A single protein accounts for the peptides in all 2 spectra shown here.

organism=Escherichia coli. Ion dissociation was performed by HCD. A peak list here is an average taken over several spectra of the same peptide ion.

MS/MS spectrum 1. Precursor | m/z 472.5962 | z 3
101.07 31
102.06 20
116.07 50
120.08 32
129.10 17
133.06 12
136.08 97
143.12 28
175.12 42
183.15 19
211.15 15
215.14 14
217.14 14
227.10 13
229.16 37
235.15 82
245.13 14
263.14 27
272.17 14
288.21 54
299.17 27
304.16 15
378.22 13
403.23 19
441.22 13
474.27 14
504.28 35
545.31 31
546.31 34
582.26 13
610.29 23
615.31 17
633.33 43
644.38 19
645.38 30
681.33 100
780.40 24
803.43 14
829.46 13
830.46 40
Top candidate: LGLDTLGIETVER
Posterior probability: 0.99
Close rivals: none
Peak identities:
101.07 31 unassigned
102.06 20 immonium E
116.07 50 unassigned
120.08 32 unassigned
129.10 17 unassigned
133.06 12 unassigned
136.08 97 unassigned
143.12 28 a2
175.12 42 y1
183.15 19 unassigned
211.15 15 unassigned
215.14 14 unassigned
217.14 14 unassigned
227.10 13 unassigned
229.16 37 unassigned
235.15 82 unassigned
245.13 14 unassigned
263.14 27 unassigned
272.17 14 unassigned
288.21 54 unassigned
299.17 27 unassigned
304.16 15 y2
378.22 13 unassigned
403.23 19 y3
441.22 13 unassigned
474.27 14 unassigned
504.28 35 y4
545.31 31 unassigned
546.31 34 unassigned
582.26 13 unassigned
610.29 23 unassigned
615.31 17 y5-H2O
633.33 43 y5
644.38 19 unassigned
645.38 30 unassigned
681.33 100 unassigned
780.40 24 unassigned
803.43 14 y7
829.46 13 unassigned
830.46 40 unassigned

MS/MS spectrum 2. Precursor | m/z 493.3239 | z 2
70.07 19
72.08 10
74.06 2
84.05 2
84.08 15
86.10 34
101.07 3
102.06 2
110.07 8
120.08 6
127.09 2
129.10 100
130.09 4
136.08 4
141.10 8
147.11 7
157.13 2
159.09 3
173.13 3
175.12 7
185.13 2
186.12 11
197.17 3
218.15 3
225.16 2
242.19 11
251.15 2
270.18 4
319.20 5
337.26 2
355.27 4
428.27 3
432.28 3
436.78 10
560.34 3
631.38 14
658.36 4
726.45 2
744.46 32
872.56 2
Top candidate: LKLAQLTAK
Posterior probability: 0.99
Close rivals: none
Peak identities:
70.07 19 unassigned
72.08 10 unassigned
74.06 2 immonium T
84.05 2 immonium Q-NH3
84.08 15 immonium K-NH3
86.10 34 immonium L/I
101.07 3 immonium Q
102.06 2 unassigned
110.07 8 unassigned
120.08 6 unassigned
127.09 2 unassigned
129.10 100 y1-H2O
130.09 4 y1-NH3
136.08 4 unassigned
141.10 8 unassigned
147.11 7 y1
157.13 2 unassigned
159.09 3 unassigned
173.13 3 unassigned
175.12 7 unassigned
185.13 2 unassigned
186.12 11 unassigned
197.17 3 unassigned
218.15 3 y2
225.16 2 b2-NH3
242.19 11 b2
251.15 2 unassigned
270.18 4 unassigned
319.20 5 y3
337.26 2 b3-H2O
355.27 4 b3
428.27 3 y8-NH3 2+
432.28 3 y4
436.78 10 y8 2+
560.34 3 y5
631.38 14 y6
658.36 4 unassigned
726.45 2 y7-H2O
744.46 32 y7
872.56 2 y8

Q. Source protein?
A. Arginine--tRNA ligase (argS, P11875).

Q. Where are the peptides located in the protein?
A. LKLAQLTAK (552-560), LGLDTLGIETVER (564-576).

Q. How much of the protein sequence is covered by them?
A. Sequence coverage is 4% (22 of 577 residues).